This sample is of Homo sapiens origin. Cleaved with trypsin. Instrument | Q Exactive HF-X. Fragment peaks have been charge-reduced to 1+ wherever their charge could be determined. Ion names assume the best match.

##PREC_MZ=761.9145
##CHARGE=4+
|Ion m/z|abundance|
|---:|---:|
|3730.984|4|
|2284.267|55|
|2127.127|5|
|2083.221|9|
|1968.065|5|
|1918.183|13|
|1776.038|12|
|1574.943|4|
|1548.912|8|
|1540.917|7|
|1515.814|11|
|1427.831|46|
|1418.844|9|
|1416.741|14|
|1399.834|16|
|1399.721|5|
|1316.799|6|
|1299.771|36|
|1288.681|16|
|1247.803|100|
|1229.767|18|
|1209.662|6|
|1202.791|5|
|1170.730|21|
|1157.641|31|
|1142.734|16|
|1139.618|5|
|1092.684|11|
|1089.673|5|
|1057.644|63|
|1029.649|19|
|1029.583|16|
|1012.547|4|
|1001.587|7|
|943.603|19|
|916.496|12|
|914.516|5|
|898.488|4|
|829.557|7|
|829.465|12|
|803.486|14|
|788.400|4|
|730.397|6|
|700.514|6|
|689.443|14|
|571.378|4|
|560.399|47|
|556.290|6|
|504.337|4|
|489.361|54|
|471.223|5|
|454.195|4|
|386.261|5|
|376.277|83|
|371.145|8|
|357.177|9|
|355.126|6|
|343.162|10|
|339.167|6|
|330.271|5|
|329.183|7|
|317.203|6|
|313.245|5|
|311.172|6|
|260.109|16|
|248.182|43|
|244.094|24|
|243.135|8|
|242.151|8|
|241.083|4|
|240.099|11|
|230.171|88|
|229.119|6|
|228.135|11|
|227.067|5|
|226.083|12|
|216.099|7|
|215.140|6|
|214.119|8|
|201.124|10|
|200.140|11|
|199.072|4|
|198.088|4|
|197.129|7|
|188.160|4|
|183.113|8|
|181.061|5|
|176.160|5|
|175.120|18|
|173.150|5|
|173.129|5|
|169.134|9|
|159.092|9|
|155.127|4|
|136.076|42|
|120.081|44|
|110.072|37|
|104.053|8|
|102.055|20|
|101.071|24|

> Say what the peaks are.
imm(Q) at 101.07, imm(E) at 102.06, imm(M) at 104.05, b2 at 214.12, whole tag at 230.17, internal SLQ-H2O at 311.17, internal SLQ at 329.18, internal VQD at 343.16, internal QDI at 357.18, y1 at 376.28, internal QVQD at 471.22, y2 at 489.36, y3 at 560.40, b3 at 571.38, y4 at 689.44, internal NK(+229.16)EE at 730.40, y5 at 803.49, b5 at 829.47, b6-H2O at 898.49, y6-NH3 at 914.52, b6 at 916.50, a7 at 1001.59, b7-NH3 at 1012.55, b7 at 1029.58, b8 at 1157.64, b9 at 1288.68, b10-NH3 at 1399.72, b10 at 1416.74, b11 at 1515.81

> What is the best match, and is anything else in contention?
VNK(+229.16)EESLQMQVQDILEQNEALK(+229.16)
Assignment confidence: confident, 99%
Other contenders: none found

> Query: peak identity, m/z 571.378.
Ion b3 is the peak at m/z 571.378: the first 3 residues (VNK), charge 1+.

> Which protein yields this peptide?
Kinectin (KTN1, Q86UP2), residues 561 to 582.